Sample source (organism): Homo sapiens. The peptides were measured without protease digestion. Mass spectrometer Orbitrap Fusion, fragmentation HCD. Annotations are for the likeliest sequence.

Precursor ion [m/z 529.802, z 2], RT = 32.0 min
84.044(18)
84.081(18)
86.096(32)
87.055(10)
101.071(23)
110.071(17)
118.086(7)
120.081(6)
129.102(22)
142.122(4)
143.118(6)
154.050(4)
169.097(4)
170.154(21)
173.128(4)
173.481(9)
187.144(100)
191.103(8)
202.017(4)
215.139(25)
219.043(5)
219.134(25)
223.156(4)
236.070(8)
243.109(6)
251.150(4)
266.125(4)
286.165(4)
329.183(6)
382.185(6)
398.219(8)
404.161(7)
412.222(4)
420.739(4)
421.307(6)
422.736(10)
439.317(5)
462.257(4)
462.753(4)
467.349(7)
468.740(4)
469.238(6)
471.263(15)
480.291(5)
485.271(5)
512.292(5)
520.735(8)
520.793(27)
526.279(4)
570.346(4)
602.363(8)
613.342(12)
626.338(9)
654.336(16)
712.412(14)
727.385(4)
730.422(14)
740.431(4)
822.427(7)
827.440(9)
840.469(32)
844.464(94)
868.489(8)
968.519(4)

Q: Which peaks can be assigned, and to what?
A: 118.086: y1 +V, 219.134: y2 +T, 602.363: y5 +RVQ, 730.422: y6 +Q, 844.464: y7 +N, 422.736: y7 2+, 215.139: b2 +TL, 329.183: b3 +N, 613.342: b5 +QR, 712.412: b6 +V, 840.469: b7 +Q, 420.739: b7 2+, 471.263: b8 2+ +T, 827.440: y7-NH3, 412.222: b7-NH3 2+, 462.257: b8-H2O 2+, 462.753: b8-NH3 2+, 187.144: a2, 520.793: p-H2O 2+, 243.109: internal-NQ, 512.292: internal-LNQR, 84.044: Q-NH3 immonium, 86.096: L/I immonium, 87.055: N immonium, 101.071: Q immonium

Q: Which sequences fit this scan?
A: TLNQRVQTV [0.99]